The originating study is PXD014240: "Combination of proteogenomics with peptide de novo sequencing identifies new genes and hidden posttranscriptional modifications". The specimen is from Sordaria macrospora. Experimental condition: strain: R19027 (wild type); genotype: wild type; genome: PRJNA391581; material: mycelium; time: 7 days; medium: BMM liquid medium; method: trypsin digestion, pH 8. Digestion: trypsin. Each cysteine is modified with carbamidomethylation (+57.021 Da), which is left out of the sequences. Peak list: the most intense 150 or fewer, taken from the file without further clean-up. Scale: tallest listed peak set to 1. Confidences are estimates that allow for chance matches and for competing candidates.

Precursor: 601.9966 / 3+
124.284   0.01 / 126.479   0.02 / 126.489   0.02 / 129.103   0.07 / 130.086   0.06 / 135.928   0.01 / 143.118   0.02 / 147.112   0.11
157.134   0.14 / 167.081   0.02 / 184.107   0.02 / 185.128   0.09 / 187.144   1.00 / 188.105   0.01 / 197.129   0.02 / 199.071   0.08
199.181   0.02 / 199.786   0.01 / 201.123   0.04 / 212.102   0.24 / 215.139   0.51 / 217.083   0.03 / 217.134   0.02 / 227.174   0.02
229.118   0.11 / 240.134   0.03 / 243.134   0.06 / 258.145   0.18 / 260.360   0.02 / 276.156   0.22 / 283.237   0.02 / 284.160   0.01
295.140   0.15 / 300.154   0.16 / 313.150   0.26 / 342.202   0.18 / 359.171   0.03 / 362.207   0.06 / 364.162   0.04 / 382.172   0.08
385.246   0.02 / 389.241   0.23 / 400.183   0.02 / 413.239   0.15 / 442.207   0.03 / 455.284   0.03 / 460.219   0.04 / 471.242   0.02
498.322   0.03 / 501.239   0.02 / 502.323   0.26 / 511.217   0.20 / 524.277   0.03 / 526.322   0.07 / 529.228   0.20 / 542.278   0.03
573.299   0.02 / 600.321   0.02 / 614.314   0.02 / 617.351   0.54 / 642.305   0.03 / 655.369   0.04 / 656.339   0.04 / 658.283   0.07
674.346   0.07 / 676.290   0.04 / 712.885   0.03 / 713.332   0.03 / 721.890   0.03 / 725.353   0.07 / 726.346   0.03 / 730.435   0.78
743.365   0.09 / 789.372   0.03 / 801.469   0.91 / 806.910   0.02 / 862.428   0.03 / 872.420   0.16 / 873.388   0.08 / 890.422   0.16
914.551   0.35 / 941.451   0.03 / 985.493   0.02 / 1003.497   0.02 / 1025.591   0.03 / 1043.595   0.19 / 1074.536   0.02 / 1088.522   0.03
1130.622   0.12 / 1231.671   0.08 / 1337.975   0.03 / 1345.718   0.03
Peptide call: TLFPNTSELALDLLEK (very high)
PTMs: none
Calculated monoisotopic mass: 1802.9666 Da
Intensity explained: 86%
Bonds covered: 14 of 15
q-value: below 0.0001
Observed mass: 1802.968 Da
Residues whose order the peaks leave open: T1-L2
What each peak is: y1 (147.112), y2 (276.156), y3 (389.241), y4 (502.323), y5 (617.351), y6 (730.435), y7 (801.469), y8 (914.551), y9 (1043.595), y10 (1130.622), y11 (1231.671), y12 (1345.718), y13^2 (721.890), b2 (215.139), b3 (362.207), b5 (573.299), b6 (674.346), b8 (890.422), b9 (1003.497), b10 (1074.536), y1-18 (129.103), y1-17 (130.086), y2-18 (258.145), y5-17 (600.321), y9-18 (1025.591), y13-18^2 (712.885), b2-18 (197.129), b6-18 (656.339), b7-18 (743.365), b8-18 (872.420), b8-17 (873.388), b9-18 (985.493), a2 (187.144), a8 (862.428), internal-LA-28 (157.134), internal-PN-28 (184.107), internal-LA (185.128), internal-SE-18 (199.071), internal-LL-28 (199.181), internal-LD-28 (201.123), internal-PN (212.102), internal-SE (217.083), internal-LL (227.174), internal-LD (229.118), internal-EL (243.134), internal-PNT-18 (295.140), internal-ALD (300.154), internal-PNT (313.150), internal-LDL (342.202), internal-FPN (359.171), internal-PNTS (400.183), internal-LALD (413.239), internal-LDLL (455.284), internal-FPNT (460.219), internal-DLLE (471.242), internal-PNTSEL (642.305)